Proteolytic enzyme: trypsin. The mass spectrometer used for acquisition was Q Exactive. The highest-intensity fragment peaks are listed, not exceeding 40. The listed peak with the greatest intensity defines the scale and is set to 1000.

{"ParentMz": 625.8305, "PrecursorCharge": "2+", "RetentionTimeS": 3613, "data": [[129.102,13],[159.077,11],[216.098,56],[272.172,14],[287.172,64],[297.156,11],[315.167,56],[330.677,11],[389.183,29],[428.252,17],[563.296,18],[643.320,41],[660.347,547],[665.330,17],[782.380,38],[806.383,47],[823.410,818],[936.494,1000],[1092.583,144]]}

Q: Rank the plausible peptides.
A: SAGVIYPYQPR (99%)

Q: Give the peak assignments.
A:
272.172: y_2
563.296: y_4
660.347: y_5
330.677: y_5^2
823.410: y_6
936.494: y_7
1092.583: y_9
159.077: b_2
216.098: b_3
315.167: b_4
428.252: b_5
643.320: y_5-NH3
806.383: y_6-NH3
297.156: b_4-H2O
287.172: a_4
389.183: int PYQ

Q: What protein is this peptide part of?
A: Lysyl oxidase homolog 1 (LOXL1, Q08397), residues 221 to 231.

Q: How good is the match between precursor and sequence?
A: Calculated m/z: 625.8300; error: +0.7 ppm.

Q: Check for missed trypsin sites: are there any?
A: There are none.